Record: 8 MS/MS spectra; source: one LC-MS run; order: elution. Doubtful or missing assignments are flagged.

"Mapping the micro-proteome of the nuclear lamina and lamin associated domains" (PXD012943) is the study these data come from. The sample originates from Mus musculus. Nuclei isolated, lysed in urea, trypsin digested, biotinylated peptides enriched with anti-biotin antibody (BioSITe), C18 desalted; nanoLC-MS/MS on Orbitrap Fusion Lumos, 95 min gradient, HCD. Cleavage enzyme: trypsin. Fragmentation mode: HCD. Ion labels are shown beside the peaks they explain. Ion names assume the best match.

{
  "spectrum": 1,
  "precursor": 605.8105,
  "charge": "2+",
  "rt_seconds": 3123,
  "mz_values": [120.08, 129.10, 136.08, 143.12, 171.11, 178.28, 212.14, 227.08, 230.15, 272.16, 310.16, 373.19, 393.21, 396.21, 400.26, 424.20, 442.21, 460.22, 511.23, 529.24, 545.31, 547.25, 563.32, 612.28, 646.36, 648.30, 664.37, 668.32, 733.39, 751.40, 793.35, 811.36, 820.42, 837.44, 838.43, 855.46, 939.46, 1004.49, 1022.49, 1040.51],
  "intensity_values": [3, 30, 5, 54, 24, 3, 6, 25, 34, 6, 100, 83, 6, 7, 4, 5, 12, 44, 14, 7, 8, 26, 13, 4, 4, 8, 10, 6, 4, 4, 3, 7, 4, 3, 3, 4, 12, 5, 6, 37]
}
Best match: unknown

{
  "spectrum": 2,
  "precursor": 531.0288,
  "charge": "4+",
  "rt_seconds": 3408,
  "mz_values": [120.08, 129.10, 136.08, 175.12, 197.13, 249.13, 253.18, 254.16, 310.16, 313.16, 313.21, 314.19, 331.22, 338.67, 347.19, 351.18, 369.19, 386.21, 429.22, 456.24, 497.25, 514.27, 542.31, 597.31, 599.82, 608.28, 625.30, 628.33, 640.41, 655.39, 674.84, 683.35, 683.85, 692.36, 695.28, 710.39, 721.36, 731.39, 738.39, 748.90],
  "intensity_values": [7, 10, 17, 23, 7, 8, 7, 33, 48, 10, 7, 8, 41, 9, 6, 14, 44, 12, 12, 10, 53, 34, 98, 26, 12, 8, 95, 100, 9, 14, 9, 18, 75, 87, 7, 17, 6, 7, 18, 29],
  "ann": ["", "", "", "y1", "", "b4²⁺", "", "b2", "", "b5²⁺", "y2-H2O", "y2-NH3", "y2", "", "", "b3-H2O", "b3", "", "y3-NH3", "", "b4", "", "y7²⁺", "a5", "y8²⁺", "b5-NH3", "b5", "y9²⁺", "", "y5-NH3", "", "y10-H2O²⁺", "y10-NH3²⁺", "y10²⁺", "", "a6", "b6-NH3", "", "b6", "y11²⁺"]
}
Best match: RPDQQLQGDGK[+226.0776]LIDRR (probable)
Chemical formula: C88H149N31O28S | Theoretical neutral mass: 2120.0909 Da | Mass error: -2.3 ppm | Protein's organism: Mus musculus | Order taken from the database: R1-P2, G10-D14

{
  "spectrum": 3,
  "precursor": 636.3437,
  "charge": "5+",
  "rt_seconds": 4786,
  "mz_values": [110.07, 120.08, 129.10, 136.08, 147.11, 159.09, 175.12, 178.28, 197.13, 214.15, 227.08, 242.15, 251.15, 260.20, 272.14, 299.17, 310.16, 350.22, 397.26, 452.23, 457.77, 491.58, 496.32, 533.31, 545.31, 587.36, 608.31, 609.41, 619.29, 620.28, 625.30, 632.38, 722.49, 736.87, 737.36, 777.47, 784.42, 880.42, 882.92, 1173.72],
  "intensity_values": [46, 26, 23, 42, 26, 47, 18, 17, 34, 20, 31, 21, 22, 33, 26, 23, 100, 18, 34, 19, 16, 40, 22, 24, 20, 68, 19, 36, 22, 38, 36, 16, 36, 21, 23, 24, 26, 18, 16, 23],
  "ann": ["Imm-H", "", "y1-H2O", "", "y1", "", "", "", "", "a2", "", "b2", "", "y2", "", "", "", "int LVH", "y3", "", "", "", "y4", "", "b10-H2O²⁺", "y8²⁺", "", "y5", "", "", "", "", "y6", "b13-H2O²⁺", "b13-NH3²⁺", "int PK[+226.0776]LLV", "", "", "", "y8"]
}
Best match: QLVARPDVVEMHDVTAQDPK[+226.0776]LLVHLK (unlikely)

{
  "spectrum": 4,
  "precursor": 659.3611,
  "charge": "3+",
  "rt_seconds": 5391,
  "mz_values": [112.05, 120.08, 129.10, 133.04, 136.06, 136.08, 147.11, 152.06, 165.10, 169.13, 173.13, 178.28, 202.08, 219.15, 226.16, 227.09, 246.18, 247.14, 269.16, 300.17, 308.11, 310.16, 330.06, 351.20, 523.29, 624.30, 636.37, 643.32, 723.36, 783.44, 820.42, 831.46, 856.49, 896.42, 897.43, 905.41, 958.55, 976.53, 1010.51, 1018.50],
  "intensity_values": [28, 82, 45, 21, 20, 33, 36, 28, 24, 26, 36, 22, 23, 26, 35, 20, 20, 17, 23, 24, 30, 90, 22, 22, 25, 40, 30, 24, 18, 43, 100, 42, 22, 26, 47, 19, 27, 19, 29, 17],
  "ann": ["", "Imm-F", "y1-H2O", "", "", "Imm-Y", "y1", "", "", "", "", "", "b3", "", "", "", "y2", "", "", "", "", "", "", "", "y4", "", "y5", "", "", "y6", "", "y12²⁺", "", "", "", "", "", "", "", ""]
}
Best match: GGSLPKVEAK[+226.0776]FINYVK (unlikely) or GGSLPK[+226.0776]VEAKFINYVK (unlikely)

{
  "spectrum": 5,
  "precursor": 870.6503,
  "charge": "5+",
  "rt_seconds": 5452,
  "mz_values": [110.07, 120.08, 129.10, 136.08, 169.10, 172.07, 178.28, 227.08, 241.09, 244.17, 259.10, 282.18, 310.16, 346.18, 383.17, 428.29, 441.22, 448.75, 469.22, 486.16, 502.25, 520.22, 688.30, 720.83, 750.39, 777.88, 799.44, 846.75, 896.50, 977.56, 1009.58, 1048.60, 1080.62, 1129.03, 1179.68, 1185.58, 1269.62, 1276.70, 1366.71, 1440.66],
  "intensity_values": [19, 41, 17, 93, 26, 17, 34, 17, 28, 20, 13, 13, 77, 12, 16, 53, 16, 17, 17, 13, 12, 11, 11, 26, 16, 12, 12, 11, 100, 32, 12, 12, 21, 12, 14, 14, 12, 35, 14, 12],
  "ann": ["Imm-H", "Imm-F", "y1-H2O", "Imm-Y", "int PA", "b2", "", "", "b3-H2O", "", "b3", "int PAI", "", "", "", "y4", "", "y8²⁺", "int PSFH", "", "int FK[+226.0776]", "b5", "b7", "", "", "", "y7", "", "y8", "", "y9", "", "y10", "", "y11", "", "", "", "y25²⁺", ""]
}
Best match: NGSFNPAISNIFK[+226.0776]PTSQHYRNPSSNALVALPSFHPALK selected as M+1 (possible)

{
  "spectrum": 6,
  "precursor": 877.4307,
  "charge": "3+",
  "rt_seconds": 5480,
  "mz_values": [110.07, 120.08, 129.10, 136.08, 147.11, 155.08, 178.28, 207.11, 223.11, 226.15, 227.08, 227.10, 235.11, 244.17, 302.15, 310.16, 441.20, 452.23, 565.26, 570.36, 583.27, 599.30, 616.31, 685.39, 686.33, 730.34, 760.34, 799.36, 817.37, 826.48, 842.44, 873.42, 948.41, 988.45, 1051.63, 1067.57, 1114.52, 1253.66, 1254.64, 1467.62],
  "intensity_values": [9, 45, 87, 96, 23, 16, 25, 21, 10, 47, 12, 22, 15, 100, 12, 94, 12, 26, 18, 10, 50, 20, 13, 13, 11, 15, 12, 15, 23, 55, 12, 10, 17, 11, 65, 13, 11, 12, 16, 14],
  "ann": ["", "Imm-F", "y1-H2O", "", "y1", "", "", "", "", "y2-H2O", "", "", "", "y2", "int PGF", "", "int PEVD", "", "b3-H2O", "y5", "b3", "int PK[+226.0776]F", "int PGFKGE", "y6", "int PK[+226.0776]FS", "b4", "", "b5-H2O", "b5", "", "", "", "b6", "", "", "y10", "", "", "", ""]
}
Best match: MPK[+226.0776]FSMPGFKGEGPEVDVNLPK (unlikely)

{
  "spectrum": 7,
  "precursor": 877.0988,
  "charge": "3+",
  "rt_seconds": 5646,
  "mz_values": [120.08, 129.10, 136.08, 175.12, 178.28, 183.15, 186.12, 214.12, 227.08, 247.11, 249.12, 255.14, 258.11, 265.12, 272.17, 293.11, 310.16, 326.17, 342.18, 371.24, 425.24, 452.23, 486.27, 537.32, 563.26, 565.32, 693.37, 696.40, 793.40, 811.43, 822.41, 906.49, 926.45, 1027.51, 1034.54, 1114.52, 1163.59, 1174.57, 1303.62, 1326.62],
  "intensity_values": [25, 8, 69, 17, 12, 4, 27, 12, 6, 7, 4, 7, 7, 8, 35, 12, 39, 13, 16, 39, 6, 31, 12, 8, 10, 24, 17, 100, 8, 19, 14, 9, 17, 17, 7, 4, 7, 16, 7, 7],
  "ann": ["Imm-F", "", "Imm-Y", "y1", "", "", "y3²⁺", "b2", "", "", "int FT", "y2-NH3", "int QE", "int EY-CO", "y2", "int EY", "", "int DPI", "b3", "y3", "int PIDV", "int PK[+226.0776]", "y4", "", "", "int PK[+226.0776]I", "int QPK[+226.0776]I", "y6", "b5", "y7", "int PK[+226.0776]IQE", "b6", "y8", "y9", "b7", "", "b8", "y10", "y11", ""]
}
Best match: NVQPK[+226.0776]IQEYEFTDDPIDVPR (probable)
Chemical formula: C117H177N29O38S | Theoretical neutral mass: 2628.2530 Da | Mass error: +8.2 ppm | Protein's organism: Mus musculus | Order taken from the database: N1-V2, P4-K5, P15-I16

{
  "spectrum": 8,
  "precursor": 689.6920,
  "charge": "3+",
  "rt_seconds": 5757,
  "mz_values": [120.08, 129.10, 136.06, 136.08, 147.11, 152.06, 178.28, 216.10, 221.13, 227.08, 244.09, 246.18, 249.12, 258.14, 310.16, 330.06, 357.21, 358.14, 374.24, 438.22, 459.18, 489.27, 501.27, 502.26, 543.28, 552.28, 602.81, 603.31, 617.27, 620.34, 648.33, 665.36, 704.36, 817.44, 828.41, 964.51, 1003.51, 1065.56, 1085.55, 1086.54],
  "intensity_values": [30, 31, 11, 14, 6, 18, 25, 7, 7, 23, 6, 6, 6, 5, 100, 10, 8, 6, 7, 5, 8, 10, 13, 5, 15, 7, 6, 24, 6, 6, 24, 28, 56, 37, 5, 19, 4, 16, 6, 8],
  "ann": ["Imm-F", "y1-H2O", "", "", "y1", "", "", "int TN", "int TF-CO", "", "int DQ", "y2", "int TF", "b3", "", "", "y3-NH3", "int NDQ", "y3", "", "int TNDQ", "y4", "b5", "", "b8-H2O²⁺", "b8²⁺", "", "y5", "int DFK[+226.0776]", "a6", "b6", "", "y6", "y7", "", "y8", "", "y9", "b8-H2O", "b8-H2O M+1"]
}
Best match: SGLKDFK[+226.0776]TFLTNDQVK (probable)
Chemical formula: C93H147N23O28S | Theoretical neutral mass: 2066.0507 Da | Mass error: +1.7 ppm | Protein's organism: Mus musculus | Order taken from the database: S1-L3, K4-D5